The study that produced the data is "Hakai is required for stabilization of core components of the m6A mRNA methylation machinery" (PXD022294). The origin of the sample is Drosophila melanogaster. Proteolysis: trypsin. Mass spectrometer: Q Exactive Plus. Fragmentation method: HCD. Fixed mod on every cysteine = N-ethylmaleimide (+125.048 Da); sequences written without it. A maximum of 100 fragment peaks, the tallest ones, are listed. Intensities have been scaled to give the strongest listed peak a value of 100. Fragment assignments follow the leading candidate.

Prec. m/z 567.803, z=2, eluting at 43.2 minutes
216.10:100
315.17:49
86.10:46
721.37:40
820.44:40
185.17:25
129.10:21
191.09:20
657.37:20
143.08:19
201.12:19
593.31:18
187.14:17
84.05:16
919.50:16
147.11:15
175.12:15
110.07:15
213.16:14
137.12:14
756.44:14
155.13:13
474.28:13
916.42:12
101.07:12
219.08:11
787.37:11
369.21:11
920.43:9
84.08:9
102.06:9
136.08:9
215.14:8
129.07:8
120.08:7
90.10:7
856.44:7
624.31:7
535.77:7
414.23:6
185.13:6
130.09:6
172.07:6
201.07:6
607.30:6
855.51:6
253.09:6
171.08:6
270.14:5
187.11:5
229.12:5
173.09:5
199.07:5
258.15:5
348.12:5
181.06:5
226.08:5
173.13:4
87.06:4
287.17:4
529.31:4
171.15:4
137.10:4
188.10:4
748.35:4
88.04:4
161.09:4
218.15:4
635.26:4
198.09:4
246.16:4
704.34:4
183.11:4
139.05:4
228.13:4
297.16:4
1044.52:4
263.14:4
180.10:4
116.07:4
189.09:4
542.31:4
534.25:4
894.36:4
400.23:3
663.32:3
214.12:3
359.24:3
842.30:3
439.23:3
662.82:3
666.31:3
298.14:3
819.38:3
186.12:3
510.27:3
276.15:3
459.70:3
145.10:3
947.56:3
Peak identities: 175.12 -> y1+ +R, 246.16 -> y2+ +A, 359.24 -> y3+ +L, 593.31 -> y5+ +SM[Oxidation], 297.16 -> y5++, 721.37 -> y6+ +Q, 820.44 -> y7+ +V, 919.50 -> y8+ +V, 216.10 -> b2+ +TN, 315.17 -> b3+ +V, 414.23 -> b4+ +V, 529.31 -> y5-CH4SO+, 657.37 -> y6-CH4SO+, 704.34 -> y6-NH3+, 756.44 -> y7-CH4SO+, 855.51 -> y8-CH4SO+, 198.09 -> b2-H2O+, 199.07 -> b2-NH3+, 298.14 -> b3-NH3+, 188.10 -> a2+, 287.17 -> a3+, 84.05 -> immonium Q-NH3, 86.10 -> immonium L/I, 87.06 -> immonium N, 101.07 -> immonium Q
Likeliest peptide: TNVVQSM[Oxidation]LAR, confident
Formula: C46H83N15O16S
Matched intensity: 45%
Cleavages seen: 7 of 9
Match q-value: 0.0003
Taxon: Drosophila melanogaster
Measured neutral mass: 1133.591 Da